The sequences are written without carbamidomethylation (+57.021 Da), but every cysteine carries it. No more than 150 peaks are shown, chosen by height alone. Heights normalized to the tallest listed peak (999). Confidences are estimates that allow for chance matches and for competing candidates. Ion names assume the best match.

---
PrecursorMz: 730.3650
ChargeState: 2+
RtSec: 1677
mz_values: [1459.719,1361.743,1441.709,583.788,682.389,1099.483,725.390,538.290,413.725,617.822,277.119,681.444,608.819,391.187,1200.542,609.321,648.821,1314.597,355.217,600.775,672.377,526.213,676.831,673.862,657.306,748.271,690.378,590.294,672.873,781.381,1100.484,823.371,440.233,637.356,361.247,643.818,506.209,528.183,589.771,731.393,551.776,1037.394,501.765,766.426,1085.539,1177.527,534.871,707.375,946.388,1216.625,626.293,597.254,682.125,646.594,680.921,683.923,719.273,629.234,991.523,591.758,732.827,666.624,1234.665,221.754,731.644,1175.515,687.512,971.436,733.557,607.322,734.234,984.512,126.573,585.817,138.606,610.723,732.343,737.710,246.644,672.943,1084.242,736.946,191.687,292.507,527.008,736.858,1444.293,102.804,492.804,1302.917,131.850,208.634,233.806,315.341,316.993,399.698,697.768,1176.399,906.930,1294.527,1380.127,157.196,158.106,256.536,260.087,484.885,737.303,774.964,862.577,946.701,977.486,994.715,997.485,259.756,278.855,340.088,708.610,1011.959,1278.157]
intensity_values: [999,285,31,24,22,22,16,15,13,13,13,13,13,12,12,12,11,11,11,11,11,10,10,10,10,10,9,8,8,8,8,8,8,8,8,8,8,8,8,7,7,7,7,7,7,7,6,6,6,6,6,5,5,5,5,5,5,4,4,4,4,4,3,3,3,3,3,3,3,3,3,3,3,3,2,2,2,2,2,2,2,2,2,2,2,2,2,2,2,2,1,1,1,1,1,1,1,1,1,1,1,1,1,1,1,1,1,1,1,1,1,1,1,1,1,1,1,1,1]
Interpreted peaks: 361.247 [y3 +TLK], 637.356 [y5 +FE], 1175.515 [y9], 823.371 [b6], 1099.483 [b8 +FE], 1200.542 [b9 +T], 600.775 [b9^2], 657.306 [b10^2 +L], 725.390 [b6-H3PO4], 551.776 [b9-H3PO4^2], 591.758 [b9-H2O^2], 1459.719 [precursor], 1100.484 [b8 M+1]
Putative IDs:
  RKS(ph)ELEFETLK, probable, 90%
Theoretical neutral mass: 1458.7120 Da | Error: +2.4 ppm | Source protein: WD repeat-containing protein 44 (WDR44, Q5JSH3) | Position in protein: 260-270 | Organism: Homo sapiens | Order not fixed by the main ion series: R1-K2, S3-E6, F7-E8

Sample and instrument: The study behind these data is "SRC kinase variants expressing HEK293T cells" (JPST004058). The biological source of the sample is Homo sapiens. Sample details: strain: HEK293T; material: cell lysate; extract: TiO2 phosphopeptide enrichment. The enzyme used for digestion was trypsin.